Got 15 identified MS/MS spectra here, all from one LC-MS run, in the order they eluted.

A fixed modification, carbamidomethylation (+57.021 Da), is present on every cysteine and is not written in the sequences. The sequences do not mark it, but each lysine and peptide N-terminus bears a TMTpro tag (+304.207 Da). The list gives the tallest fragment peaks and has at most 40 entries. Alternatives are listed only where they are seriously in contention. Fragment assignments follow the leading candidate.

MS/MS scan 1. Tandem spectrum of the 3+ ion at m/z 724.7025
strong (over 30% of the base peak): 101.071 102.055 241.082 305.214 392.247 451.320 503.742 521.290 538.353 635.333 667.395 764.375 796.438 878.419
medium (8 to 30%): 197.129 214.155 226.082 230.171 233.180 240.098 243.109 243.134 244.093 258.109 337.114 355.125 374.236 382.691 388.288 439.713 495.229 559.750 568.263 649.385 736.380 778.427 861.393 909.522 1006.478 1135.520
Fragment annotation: {"imm(Q)": 101.071, "imm(E)": 102.055, "internal-EN-H2O": 226.082, "internal-QE-H2O": 240.098, "internal-NQ": 243.109, "internal-IE": 243.134, "internal-EN": 244.093, "internal-QE": 258.109, "whole tag": 305.214, "b1": 392.247, "y1": 451.320, "b2": 521.290, "y2": 538.353, "b3": 635.333, "y3-H2O": 649.385, "y3": 667.395, "a4": 736.380, "b4": 764.375, "y4-H2O": 778.427, "y4": 796.438, "b5-NH3": 861.393, "b5": 878.419, "y5": 909.522, "b6": 1006.478, "b7": 1135.520}
Suggested sequence: SENENQEQIEESK
Conf.: 0.99
Competing matches: none in contention
Elemental formula: C77[13C]14H148N20[15N]4O36
Precursor error: +0.8 ppm
Bond coverage: 12 of 12
Protein match: Protein disulfide-isomerase TMX3 (TMX3, Q96JJ7)
Species: Homo sapiens
Neutral mass: 2171.086 Da
Stretches of unproven order: none

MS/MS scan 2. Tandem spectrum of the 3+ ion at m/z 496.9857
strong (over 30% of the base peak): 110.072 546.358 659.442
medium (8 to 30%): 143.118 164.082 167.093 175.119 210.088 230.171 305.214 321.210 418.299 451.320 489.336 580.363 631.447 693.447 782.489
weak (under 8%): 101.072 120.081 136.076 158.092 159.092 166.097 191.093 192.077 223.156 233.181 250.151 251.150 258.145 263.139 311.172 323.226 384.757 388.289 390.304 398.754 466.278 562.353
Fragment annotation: {"imm(H)": 110.072, "internal-LH-CO": 223.156, "internal-LH": 251.150, "whole tag": 305.214, "a1": 390.304, "b5++": 398.754, "b1": 418.299, "y1": 451.320, "b2": 489.336, "b3": 546.358, "y2-H2O": 562.353, "y2": 580.363, "a4": 631.447, "b4": 659.442, "y3": 693.447}
Suggested sequence: LAGLHLEK
Conf.: 0.99
Competing matches: none in contention
Elemental formula: C56[13C]14H119N13[15N]4O17
Precursor error: +2.1 ppm
Bond coverage: 7 of 7
Protein match: Selenoprotein N (SELENON, Q9NZV5)
Species: Homo sapiens
Neutral mass: 1487.935 Da
Stretches of unproven order: none

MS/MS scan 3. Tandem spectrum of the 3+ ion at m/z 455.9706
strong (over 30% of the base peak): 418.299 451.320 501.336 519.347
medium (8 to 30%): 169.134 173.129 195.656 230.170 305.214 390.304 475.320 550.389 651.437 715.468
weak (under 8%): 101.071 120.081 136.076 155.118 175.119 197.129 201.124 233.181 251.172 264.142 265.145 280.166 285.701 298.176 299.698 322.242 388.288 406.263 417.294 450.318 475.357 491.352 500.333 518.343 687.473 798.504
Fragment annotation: {"internal-PV-CO": 169.134, "internal-VT-CO": 173.129, "internal-PV": 197.129, "internal-VT": 201.124, "internal-TPV-H2O": 280.166, "internal-TPV": 298.176, "whole tag": 305.214, "a1": 390.304, "b1": 418.299, "y1": 451.320, "a2": 491.352, "b2-H2O": 501.336, "b2": 519.347, "y2": 550.389, "y3": 651.437, "a4": 687.473, "b4": 715.468, "b5-H2O": 798.504}
Suggested sequence: ITPVTVK
Conf.: 0.99
Competing matches: none in contention
Elemental formula: C51[13C]14H114N10[15N]4O16
Precursor error: +0.8 ppm
Bond coverage: 5 of 6
Protein match: Nucleolar and coiled-body phosphoprotein 1 (NOLC1, Q14978)
Species: Homo sapiens
Neutral mass: 1364.890 Da
Stretches of unproven order: P3-V4

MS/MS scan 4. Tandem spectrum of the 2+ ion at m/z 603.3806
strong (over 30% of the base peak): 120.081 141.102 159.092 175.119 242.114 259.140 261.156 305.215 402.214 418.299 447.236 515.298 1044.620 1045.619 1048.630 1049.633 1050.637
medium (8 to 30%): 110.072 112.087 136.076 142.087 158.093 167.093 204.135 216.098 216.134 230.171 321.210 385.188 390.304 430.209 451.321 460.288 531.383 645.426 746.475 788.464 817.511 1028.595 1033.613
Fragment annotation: {"imm(R-NH3)": 112.087, "y1-NH3": 158.093, "y1": 175.119, "y2-NH3": 259.140, "whole tag": 305.215, "a1": 390.304, "b1": 418.299, "y4": 460.288, "b2": 531.383, "b3": 645.426, "b4": 746.475, "y7": 788.464, "b5": 817.511}
Suggested sequence: LLNTAITR
Conf.: 0.99
Competing matches: none in contention
Elemental formula: C47[13C]7H97N13[15N]2O15
Precursor error: +0.2 ppm
Bond coverage: 6 of 7
Protein match: Probable helicase with zinc finger domain (HELZ, P42694)
Species: Homo sapiens
Neutral mass: 1204.747 Da
Stretches of unproven order: I6-T7

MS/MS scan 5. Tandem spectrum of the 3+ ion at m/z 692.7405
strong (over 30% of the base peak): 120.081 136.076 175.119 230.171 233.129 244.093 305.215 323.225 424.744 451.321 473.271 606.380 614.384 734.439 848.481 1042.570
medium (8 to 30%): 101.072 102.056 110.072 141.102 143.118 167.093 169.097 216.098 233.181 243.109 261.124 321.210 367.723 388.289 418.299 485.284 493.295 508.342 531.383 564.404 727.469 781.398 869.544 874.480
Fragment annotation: {"imm(Q)": 101.072, "imm(Y)": 136.076, "whole tag": 305.215, "y1": 451.321, "b2": 493.295, "b3": 606.380, "y2": 614.384, "y3": 727.469, "b4": 734.439, "b5": 848.481, "y5": 869.544}
Suggested sequence: STIQNPYVAALYK
Conf.: 0.99
Competing matches: none in contention
Elemental formula: C84[13C]14H156N18[15N]4O26
Precursor error: +4.1 ppm
Bond coverage: 8 of 12
Protein match: Phospholipid phosphatase 3 (PLPP3, O14495)
Species: Homo sapiens
Neutral mass: 2075.200 Da
Stretches of unproven order: S1-T2, P6-V8

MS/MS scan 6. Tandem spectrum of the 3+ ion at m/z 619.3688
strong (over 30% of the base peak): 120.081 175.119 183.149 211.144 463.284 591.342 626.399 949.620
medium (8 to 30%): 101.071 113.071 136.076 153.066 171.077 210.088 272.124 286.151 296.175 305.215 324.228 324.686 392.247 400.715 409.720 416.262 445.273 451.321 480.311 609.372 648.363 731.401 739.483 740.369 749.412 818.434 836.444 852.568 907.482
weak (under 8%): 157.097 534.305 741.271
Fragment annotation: {"imm(Q)": 101.071, "y1": 175.119, "internal-PL-CO": 183.149, "internal-PL": 211.144, "y2-NH3": 286.151, "whole tag": 305.215, "internal-PLL": 324.228, "b1": 392.247, "y3": 416.262, "b2-H2O": 445.273, "b2": 463.284, "b3": 591.342, "y5-NH3": 609.372, "y5": 626.399, "b4": 648.363, "b5-H2O": 731.401, "y6": 739.483, "b5": 749.412, "b6-H2O": 818.434, "b6": 836.444, "y7": 852.568, "b7": 907.482, "y8": 949.620}
Suggested sequence: SAQGTSAPLLPLLQR
Conf.: 0.99
Competing matches: none in contention
Elemental formula: C76[13C]7H143N21[15N]2O24
Precursor error: -0.3 ppm
Bond coverage: 12 of 14
Protein match: E3 ubiquitin-protein ligase HERC2 (HERC2, O95714)
Species: Homo sapiens
Neutral mass: 1855.085 Da
Stretches of unproven order: P11-L12, L13-Q14

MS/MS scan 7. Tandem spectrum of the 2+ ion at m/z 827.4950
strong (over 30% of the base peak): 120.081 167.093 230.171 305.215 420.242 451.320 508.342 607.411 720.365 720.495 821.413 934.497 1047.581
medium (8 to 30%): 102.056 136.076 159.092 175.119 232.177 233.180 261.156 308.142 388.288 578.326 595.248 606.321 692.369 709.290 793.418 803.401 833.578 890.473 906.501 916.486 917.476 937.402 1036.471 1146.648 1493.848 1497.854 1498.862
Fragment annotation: {"imm(W)": 159.092, "whole tag": 305.215, "b1": 420.242, "y1": 451.320, "y2": 508.342, "a2": 578.326, "b2": 606.321, "y3": 607.411, "a3": 692.369, "b3": 720.365, "y4": 720.495, "a4": 793.418, "b4-H2O": 803.401, "b4": 821.413, "y5": 833.578, "a5": 906.501, "b5-H2O": 916.486, "b5-NH3": 917.476, "b5": 934.497, "b6": 1047.581, "b7": 1146.648}
Suggested sequence: DWNTLIVGK
Conf.: 0.99
Competing matches: none in contention
Elemental formula: C64[13C]14H126N14[15N]4O20
Precursor error: +0.5 ppm
Bond coverage: 8 of 8
Protein match: Protein arginine N-methyltransferase 5 (PRMT5, O14744)
Species: Homo sapiens
Neutral mass: 1652.975 Da
Stretches of unproven order: none

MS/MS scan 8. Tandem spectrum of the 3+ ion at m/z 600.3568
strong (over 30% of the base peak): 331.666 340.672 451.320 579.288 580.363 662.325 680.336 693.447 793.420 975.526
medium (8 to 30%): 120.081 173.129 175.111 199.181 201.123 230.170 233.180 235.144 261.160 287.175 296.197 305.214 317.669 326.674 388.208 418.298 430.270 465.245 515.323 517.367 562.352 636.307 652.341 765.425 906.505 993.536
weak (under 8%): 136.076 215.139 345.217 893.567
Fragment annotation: {"internal-IS-CO": 173.129, "internal-IS": 201.123, "internal-TL": 215.139, "whole tag": 305.214, "y1": 451.320, "b1": 465.245, "y2-H2O": 562.352, "b2": 579.288, "y2": 580.363, "a3": 652.341, "b3-H2O": 662.325, "b3": 680.336, "y3": 693.447, "a4": 765.425, "b4": 793.420, "y5": 893.567, "b5": 906.505, "b6-H2O": 975.526, "b6": 993.536}
Suggested sequence: CNTLISLIEK
Conf.: 0.99
Competing matches: none in contention
Elemental formula: C67[13C]14H141N15[15N]4O23S
Precursor error: -1.9 ppm
Bond coverage: 9 of 9
Protein match: SWI/SNF-related matrix-associated actin-dependent regulator of chromatin subfamily A member 1 (SMARCA1, P28370)
Species: Homo sapiens
Neutral mass: 1798.049 Da
Stretches of unproven order: none

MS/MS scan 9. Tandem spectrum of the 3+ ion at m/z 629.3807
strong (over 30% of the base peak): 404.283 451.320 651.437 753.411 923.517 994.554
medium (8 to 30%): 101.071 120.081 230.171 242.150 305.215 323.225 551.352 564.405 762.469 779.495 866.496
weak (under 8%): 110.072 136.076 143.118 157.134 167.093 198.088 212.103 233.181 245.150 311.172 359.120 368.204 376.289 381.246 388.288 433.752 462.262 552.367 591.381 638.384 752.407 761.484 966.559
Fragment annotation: {"imm(Q)": 101.071, "imm(F)": 120.081, "internal-IQ": 242.150, "whole tag": 305.215, "a1": 376.289, "y4-H2O++": 381.246, "b1": 404.283, "y1": 451.320, "b2": 551.352, "y2": 564.405, "b3": 638.384, "y3": 651.437, "b4": 753.411, "y4-H2O": 761.484, "y4-NH3": 762.469, "y4": 779.495, "b5": 866.496, "b6": 923.517, "a7": 966.559, "b7": 994.554}
Suggested sequence: VFSDIGAIQSLK
Conf.: 0.99
Competing matches: none in contention
Elemental formula: C74[13C]14H146N16[15N]4O24
Precursor error: +1.7 ppm
Bond coverage: 11 of 11
Protein match: NAD(+) hydrolase SARM1 (SARM1, Q6SZW1)
Species: Homo sapiens
Neutral mass: 1885.120 Da
Stretches of unproven order: none

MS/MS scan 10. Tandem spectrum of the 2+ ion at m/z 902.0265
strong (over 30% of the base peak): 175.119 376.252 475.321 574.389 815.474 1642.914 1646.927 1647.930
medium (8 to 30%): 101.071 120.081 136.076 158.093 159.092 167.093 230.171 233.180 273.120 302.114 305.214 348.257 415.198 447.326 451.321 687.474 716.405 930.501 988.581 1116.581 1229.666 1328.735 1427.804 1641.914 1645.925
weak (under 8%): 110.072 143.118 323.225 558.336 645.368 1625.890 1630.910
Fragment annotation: {"imm(Q)": 101.071, "y1-NH3": 158.093, "imm(W)": 159.092, "y1": 175.119, "internal-SGQ": 273.120, "internal-WD": 302.114, "whole tag": 305.214, "a1": 348.257, "b1": 376.252, "internal-LWD": 415.198, "a2": 447.326, "b2": 475.321, "y5": 558.336, "b3": 574.389, "y6": 645.368, "b4": 687.474, "y7": 716.405, "y8": 815.474, "y9": 930.501, "b6": 988.581, "y10": 1116.581, "y11": 1229.666, "y12": 1328.735, "y13": 1427.804}
Suggested sequence: AVVLWDVASGQVVR
Conf.: 0.99
Competing matches: none in contention
Elemental formula: C76[13C]7H136N20[15N]2O22
Precursor error: +0.5 ppm
Bond coverage: 10 of 13
Protein match: WD repeat domain-containing protein 83 (WDR83, Q9BRX9)
Species: Homo sapiens
Neutral mass: 1802.038 Da
Stretches of unproven order: G10-V13

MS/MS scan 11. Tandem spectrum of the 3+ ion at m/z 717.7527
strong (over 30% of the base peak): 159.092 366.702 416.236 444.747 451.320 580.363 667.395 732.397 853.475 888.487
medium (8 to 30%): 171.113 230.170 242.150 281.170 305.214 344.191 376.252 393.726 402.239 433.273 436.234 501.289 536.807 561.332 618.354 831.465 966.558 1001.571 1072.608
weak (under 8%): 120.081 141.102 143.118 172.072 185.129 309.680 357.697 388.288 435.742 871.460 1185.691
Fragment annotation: {"internal-GL-CO": 143.118, "imm(W)": 159.092, "internal-GL": 171.113, "internal-GN": 172.072, "internal-LA": 185.129, "internal-GLA": 242.150, "whole tag": 305.214, "b1": 376.252, "b2": 433.273, "y1": 451.320, "b3": 561.332, "y2": 580.363, "b4": 618.354, "y3": 667.395, "b5": 732.397, "b6": 831.465, "y4": 853.475, "b7-NH3": 871.460, "b7": 888.487, "y5": 966.558, "b8": 1001.571, "b9": 1072.608, "b10": 1185.691}
Suggested sequence: AGQGNVGLALLWSEK
Conf.: 0.99
Competing matches: none in contention
Elemental formula: C85[13C]14H161N21[15N]4O27
Precursor error: +0.8 ppm
Bond coverage: 14 of 14
Protein match: Iron-sulfur cluster assembly factor IBA57, mitochondrial (IBA57, Q5T440)
Species: Homo sapiens
Neutral mass: 2150.236 Da
Stretches of unproven order: none

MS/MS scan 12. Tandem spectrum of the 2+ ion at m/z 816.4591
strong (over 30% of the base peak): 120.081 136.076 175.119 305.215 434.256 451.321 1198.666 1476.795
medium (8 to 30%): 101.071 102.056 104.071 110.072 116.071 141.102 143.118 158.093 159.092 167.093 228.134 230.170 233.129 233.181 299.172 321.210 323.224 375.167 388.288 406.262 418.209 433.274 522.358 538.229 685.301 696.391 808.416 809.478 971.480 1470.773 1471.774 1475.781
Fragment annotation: {"imm(E)": 102.056, "imm(F)": 120.081, "imm(Y)": 136.076, "y1-NH3": 158.093, "y1": 175.119, "whole tag": 305.215, "internal-PYN": 375.167, "a1": 406.262, "b1": 434.256, "internal-PYNY": 538.229, "internal-PYNYF": 685.301, "b4": 808.416, "b5": 971.480, "y9": 1198.666}
Suggested sequence: EPYNYFLLLR
Conf.: 0.90
Competing matches: none in contention
Elemental formula: C73[13C]7H119N15[15N]2O19
Precursor error: -0.4 ppm
Bond coverage: 4 of 9
Protein match: Transformation/transcription domain-associated protein (TRRAP, Q9Y4A5)
Species: Homo sapiens
Neutral mass: 1630.904 Da
Stretches of unproven order: P2-N4, F6-L9

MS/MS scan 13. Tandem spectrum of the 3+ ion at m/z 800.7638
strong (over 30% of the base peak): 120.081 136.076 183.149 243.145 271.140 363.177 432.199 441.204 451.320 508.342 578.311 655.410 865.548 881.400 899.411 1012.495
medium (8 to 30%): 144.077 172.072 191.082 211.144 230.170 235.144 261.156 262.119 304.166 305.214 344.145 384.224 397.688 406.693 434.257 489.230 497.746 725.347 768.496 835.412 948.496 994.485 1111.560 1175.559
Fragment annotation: {"imm(F)": 120.081, "imm(Y)": 136.076, "internal-PI-CO": 183.149, "internal-PI": 211.144, "internal-FN": 262.119, "whole tag": 305.214, "b1": 434.257, "y1": 451.320, "y2": 508.342, "b3": 578.311, "y3": 655.410, "b4": 725.347, "y4": 768.496, "b6-CH4SO": 835.412, "y5": 865.548, "b6-H2O": 881.400, "b6": 899.411, "b7-CH4SO": 948.496, "b7-H2O": 994.485, "b7": 1012.495, "b8-CH4SO": 1111.560, "b8": 1175.559}
Suggested sequence: ESGM(ox)SSLYVFNPIFGK
Conf.: 0.99
Competing matches: none in contention
Elemental formula: C98[13C]14H172N20[15N]4O31S
Precursor error: +0.1 ppm
Bond coverage: 11 of 15
Protein match: ER membrane protein complex subunit 1 (EMC1, Q8N766)
Species: Homo sapiens
Neutral mass: 2399.270 Da
Stretches of unproven order: S2-G3, V9-N11

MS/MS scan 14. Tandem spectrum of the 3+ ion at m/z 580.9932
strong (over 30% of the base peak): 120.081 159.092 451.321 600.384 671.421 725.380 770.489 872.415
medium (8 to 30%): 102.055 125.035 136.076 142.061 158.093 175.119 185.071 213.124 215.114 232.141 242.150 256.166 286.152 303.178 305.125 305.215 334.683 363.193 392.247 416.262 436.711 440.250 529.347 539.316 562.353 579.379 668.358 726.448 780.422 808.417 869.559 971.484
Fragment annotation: {"imm(E)": 102.055, "imm(F)": 120.081, "y1-NH3": 158.093, "y1": 175.119, "y2-NH3": 215.114, "y2": 232.141, "internal-VAA": 242.150, "internal-AAL": 256.166, "y3-NH3": 286.152, "y3": 303.178, "whole tag": 305.215, "b1": 392.247, "y4": 416.262, "y5": 529.347, "b2": 539.316, "y6": 600.384, "b3": 668.358, "y7": 671.421, "b4": 725.380, "y8": 770.489, "b5-CH4SO": 808.417, "y9": 869.559, "b5": 872.415, "b6": 971.484}
Suggested sequence: SFEGM(ox)VVAALLAGR
Conf.: 0.99
Competing matches: none in contention
Elemental formula: C71[13C]7H130N18[15N]2O22S
Precursor error: +0.7 ppm
Bond coverage: 13 of 13
Protein match: Trophoblast glycoprotein (TPBG, Q13641)
Species: Homo sapiens
Neutral mass: 1739.958 Da
Stretches of unproven order: none

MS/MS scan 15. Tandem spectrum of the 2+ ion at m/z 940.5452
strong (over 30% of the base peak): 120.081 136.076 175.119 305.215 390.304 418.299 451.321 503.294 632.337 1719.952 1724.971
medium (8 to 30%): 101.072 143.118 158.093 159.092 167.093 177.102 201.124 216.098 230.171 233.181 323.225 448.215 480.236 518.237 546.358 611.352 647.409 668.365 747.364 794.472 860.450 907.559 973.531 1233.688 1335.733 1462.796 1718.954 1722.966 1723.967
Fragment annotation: {"imm(Q)": 101.072, "imm(F)": 120.081, "y1-NH3": 158.093, "y1": 175.119, "internal-IS": 201.124, "internal-SQ": 216.098, "whole tag": 305.215, "a1": 390.304, "b1": 418.299, "y4": 503.294, "b2": 546.358, "y5": 632.337, "b3": 647.409, "y6": 747.364, "b4": 794.472, "y7": 860.450, "b5": 907.559, "y8": 973.531, "y10": 1233.688, "y12": 1462.796}
Suggested sequence: IQTFLLLDEISQR
Conf.: 0.99
Competing matches: none in contention
Elemental formula: C79[13C]7H143N19[15N]2O25
Precursor error: +1.0 ppm
Bond coverage: 10 of 12
Protein match: ATP-binding cassette sub-family C member 4 (ABCC4, O15439)
Species: Homo sapiens
Neutral mass: 1879.076 Da
Stretches of unproven order: I10-Q12

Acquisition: organism=Homo sapiens. Conditions of this sample: strain: HEK293; material: cells; fraction: 18. Digestion protease: trypsin. Instrument = Q Exactive; fragmentation = HCD.